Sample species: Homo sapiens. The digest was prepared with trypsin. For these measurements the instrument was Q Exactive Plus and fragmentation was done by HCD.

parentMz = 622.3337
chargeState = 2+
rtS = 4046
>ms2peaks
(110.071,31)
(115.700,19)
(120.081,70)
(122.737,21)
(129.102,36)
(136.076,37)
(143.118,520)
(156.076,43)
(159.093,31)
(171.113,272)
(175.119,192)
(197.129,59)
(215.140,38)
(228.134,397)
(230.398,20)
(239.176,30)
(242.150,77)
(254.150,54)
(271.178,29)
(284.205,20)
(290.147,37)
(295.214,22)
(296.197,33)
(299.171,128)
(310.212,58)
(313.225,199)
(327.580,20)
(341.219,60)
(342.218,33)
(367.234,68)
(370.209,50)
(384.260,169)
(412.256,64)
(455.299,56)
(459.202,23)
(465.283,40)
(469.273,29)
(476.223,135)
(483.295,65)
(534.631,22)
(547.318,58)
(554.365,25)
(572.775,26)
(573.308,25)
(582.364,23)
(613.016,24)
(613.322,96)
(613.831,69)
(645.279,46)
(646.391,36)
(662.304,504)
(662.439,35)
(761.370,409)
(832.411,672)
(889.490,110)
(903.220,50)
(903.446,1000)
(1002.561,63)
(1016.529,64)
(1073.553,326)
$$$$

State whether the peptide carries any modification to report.
Negative.

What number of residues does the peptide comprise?
Length: 11 residues.

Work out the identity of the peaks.
y1 at 175.119 | y2 at 290.147 | y3 at 476.223 | y4 at 662.304 | y5 at 761.370 | y6 at 832.411 | y7 at 903.446 | y8 at 1016.529 | y9 at 1073.553 | b2 at 171.113 | b3 at 228.134 | b4 at 341.219 | b5 at 412.256 | b6 at 483.295 | b7 at 582.364 | y3-NH3 at 459.202 | y4-NH3 at 645.279 | b6-H2O at 465.283 | a2 at 143.118 | a4 at 313.225 | a5 at 384.260 | a6 at 455.299 | a7 at 554.365 | precursor-H2O++ at 613.322 | GLA internal at 242.150 | imm W at 159.093

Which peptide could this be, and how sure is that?
1. GLGLAAVWWDR (confidence 0.99)